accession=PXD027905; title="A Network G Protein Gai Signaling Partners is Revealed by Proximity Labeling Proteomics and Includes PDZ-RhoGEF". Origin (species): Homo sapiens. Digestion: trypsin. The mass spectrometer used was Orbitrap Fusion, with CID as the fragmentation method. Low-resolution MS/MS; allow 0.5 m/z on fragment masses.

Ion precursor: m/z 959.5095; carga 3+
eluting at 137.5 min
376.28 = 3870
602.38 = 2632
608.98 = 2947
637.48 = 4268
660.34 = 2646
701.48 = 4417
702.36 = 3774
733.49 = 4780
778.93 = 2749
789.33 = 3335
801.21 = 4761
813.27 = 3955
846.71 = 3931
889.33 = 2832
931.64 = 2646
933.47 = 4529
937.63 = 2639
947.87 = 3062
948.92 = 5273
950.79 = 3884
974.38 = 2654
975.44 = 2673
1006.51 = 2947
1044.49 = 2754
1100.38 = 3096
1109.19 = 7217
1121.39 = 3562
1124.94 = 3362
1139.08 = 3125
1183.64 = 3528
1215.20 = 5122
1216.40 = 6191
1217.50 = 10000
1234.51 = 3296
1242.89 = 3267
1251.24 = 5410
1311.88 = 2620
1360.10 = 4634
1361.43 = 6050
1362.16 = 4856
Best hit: (tmt)-MSPDEGQEELEEVQAELK(tmt)K(tmt) - confident
Modifications: a TMT 6/10/11-plex tag on the N-terminus, a TMT 6/10/11-plex tag on K18 and a TMT 6/10/11-plex tag on K19
Theoretical neutral mass: 2875.5093 Da
Share of listed intensity explained: 29%
Bond coverage: 8 of 18
Protein: Putative divalent cation/proton antiporter TMEM165 (TMEM165, Q9HC07)
Position in protein: 181-199
Precursor neutral mass: 2875.507 Da
Order not shown by the fragments: M1-S2, P3-D4, G6-Q7, E8-E12, V13-E16
Ions assigned: y15++ (1109.19), b18++ (1251.24), y17++ (1215.20), y2 (733.49), y7++ (637.48), y3 (846.71), y1 (376.28), b5 (789.33), y14++ (1044.49), b7 (974.38), b4 (660.34)